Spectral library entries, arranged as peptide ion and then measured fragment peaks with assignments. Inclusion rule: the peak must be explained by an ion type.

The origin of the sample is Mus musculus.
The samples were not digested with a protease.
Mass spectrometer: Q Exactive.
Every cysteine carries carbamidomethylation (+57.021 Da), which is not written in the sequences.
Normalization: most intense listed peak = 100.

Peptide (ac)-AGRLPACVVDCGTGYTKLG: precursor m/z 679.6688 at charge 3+
114.0551: 4% b1,
133.0426: 23% imm C(cam),
136.0753: 24% imm Y,
189.1226: 14% y2,
201.1225: 5% y4-NH3 2+,
230.1488: 22% internal TK,
276.0637: 5% internal DC,
317.2176: 14% y3,
322.1388: 5% internal TGY,
327.1755: 8% b3,
418.2643: 11% y4,
440.2601: 22% b4,
537.3113: 5% b5,
563.3226: 6% y5-H2O,
581.3309: 5% y5,
608.3514: 41% b6,
638.3483: 15% y6,
642.2865: 3% internal PACVVD,
721.3860: 7% y7-H2O,
740.3899: 9% a7,
768.3794: 99% b7,
778.4125: 6% y8-H2O,
796.4180: 19% y8,
839.4520: 28% a8,
867.4476: 100% b8,
956.4459: 17% y9,
966.5170: 38% b9,
1053.4630: 9% y10-H2O,
1071.4738: 30% y10,
1081.5422: 29% b10,
1152.5339: 4% y11-H2O,
1170.5417: 14% y11,
1241.5792: 5% b11,
1456.6633: 5% b14,
1720.7632: 5% b16
Estimated confidence: 99%